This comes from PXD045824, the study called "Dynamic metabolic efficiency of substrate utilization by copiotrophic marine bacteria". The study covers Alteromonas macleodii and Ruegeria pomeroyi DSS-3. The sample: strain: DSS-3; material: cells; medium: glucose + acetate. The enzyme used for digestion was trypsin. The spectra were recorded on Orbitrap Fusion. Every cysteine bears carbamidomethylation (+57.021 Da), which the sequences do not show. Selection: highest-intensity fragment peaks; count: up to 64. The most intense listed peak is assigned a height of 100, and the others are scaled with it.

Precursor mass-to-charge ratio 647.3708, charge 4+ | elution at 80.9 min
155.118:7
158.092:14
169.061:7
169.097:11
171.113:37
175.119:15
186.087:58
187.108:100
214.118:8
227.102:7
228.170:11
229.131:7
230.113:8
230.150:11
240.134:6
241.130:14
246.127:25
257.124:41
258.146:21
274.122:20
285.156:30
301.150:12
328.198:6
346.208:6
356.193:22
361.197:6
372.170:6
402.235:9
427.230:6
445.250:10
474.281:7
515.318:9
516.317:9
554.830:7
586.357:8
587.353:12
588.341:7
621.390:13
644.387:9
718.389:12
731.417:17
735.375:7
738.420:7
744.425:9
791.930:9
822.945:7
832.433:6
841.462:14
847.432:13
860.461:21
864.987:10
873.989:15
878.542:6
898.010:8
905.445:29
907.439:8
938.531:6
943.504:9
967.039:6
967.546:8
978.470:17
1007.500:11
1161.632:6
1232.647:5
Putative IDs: {"AVNAAVKPEIDSGKLHALALTTKAPA": 0.90}
Theoretical neutral mass: 2585.4541 Da
Error: +0.0 ppm
Cleavages seen: 8 of 25
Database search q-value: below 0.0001
Observed mass: 2585.454 Da
Ions assigned:
- 169.097: y2-H2O
- 171.113: b2
- 187.108: y2
- 240.134: y3-H2O
- 257.124: int NAA
- 258.146: y3
- 285.156: b3
- 328.198: a4
- 356.193: b4
- 402.235: int TTKA
- 427.230: b5
- 588.341: y6
- 731.417: y15-NH3^2
- 738.420: b15-H2O^2
- 744.425: y22^3
- 967.039: y19^2
- 967.546: y19^2 M+1